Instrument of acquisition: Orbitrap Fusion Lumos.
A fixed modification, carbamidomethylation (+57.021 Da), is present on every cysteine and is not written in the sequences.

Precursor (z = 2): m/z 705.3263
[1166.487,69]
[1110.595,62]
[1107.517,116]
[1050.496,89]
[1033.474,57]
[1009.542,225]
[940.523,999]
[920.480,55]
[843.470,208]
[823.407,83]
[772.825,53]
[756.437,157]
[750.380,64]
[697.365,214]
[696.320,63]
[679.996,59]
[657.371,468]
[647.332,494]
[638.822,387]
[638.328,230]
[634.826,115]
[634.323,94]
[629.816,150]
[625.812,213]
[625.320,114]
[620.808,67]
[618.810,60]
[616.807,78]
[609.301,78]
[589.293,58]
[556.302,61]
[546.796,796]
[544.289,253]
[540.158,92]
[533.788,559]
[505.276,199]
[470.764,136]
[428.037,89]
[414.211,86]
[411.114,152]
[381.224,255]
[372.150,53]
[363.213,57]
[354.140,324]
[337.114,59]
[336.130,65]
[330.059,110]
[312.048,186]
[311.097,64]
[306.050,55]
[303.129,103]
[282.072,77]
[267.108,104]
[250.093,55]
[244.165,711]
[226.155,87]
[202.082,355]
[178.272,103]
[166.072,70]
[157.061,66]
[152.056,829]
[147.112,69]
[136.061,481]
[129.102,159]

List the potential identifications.
SNTS[Phospho]PSVLYHPK
Match confidence: 99%
Next best: none found

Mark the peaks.
129.102 y1-H2O; 147.112 y1; 202.082 b2; 226.155 y2-H2O; 244.165 y2; 303.129 b3; 363.213 y3-H2O; 372.150 b4-H3PO4; 381.224 y3; 414.211 int LYH; 470.764 y8^2; 505.276 y9-H3PO4^2; 544.289 y4; 657.371 y5; 696.320 precursor-H2O^2; 697.365 int PSVLYH; 756.437 y6; 843.470 y7; 940.523 y8; 1009.542 y9-H3PO4; 1107.517 y9; 1110.595 y10-H3PO4; 1166.487 b10

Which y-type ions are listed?
y1, y2, y3, y4, y5, y6, y7, y8 and y9.

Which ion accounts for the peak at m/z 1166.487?
m/z 1166.487 is identified as b10, representing the first 10 residues (SNTSPSVLYH), charge 1+.

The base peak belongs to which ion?
The ion observed at m/z 940.523 is y8. It represents the last 8 residues (PSVLYHPK), charge 1+.

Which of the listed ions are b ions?
b2, b3 and b10.